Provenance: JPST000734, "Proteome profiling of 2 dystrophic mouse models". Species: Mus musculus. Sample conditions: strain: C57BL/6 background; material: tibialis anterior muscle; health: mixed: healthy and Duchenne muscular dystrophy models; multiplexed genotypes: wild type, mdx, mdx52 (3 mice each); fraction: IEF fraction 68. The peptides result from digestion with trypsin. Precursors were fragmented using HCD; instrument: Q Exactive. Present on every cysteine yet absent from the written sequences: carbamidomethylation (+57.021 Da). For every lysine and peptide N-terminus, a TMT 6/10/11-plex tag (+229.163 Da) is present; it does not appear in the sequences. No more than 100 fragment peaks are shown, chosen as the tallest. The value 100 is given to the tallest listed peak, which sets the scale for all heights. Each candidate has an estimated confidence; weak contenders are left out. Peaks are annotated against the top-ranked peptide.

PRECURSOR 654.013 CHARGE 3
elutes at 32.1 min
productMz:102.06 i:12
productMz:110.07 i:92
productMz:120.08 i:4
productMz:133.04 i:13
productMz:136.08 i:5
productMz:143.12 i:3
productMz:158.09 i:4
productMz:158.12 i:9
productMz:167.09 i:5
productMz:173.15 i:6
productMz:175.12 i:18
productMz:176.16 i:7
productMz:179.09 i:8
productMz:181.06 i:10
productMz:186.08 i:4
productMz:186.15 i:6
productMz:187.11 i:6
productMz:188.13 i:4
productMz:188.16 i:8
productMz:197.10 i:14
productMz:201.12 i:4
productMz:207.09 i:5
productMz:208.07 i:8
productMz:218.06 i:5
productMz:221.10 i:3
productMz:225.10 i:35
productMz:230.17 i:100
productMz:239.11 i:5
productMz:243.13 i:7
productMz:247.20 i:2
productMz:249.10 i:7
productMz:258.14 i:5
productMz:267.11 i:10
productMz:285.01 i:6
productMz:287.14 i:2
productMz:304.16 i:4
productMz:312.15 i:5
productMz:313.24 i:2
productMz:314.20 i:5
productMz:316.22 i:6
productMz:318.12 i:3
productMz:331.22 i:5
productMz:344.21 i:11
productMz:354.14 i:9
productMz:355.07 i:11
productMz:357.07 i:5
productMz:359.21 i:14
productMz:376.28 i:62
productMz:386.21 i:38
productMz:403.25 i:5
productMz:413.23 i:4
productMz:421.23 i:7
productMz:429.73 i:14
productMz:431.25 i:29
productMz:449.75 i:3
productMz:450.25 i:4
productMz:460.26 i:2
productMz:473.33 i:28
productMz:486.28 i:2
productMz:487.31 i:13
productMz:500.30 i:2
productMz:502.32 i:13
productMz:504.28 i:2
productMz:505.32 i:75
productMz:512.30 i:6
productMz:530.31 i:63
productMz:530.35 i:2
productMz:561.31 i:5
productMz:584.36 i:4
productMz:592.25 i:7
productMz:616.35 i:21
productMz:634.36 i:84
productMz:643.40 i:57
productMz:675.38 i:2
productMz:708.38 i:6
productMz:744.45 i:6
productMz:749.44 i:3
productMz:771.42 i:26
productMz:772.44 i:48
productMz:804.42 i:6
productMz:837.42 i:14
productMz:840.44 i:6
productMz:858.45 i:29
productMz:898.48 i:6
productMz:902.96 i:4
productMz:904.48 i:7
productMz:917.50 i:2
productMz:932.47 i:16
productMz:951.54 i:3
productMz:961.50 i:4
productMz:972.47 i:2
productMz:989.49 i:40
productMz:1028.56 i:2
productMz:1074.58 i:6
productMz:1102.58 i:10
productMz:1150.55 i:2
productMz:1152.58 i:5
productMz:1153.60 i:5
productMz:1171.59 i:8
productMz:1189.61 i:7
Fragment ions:
  376.28 y(1)
  505.32 y(2)
  634.36 y(3)
  771.42 y(4)
  386.21 y(4)++
  858.45 y(5)
  429.73 y(5)++
  1028.56 y(7)
  344.21 b(1)
  431.25 b(2)
  530.31 b(3)
  643.40 b(4)
  772.44 b(5)
  932.47 b(6)
  989.49 b(7)
  1102.58 b(8)
  1189.61 b(9)
  487.31 y(2)-H2O
  616.35 y(3)-H2O
  840.44 y(5)-H2O
  413.23 b(2)-H2O
  512.30 b(3)-H2O
  972.47 b(7)-NH3
  1171.59 b(9)-H2O
  316.22 a(1)
  403.25 a(2)
  502.32 a(3)
  744.45 a(5)
  904.48 a(6)
  961.50 a(7)
  1074.58 a(8)
  187.11 internal SV
  197.10 internal SH-CO
  201.12 internal IS
  207.09 internal SH-H2O
  218.06 internal CG
  225.10 internal SH
  239.11 internal HE-CO
  243.13 internal LQ[Deamidated]
  249.10 internal HE-H2O
  258.14 internal GIS
  267.11 internal HE
  354.14 internal SHE
  102.06 imm. E
  110.07 imm. H
  133.04 imm. C(cam)
  230.17 intact tag
Leading candidate: NSVLQ[Deamidated]CGISHEEK (prob. 99%)
Modified residues: deamidation on Q5 | Formula: C77[13C]8H140N20[15N]2O28S | Explained intensity: 77% | Bonds covered: 12 of 12 | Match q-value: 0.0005 | From protein: AMP deaminase 1 (Ampd1, Q3V1D3) | Protein positions: 683-695 | Taxon: Mus musculus | Precursor neutral mass: 1959.017 Da | Residues the ladder does not order: none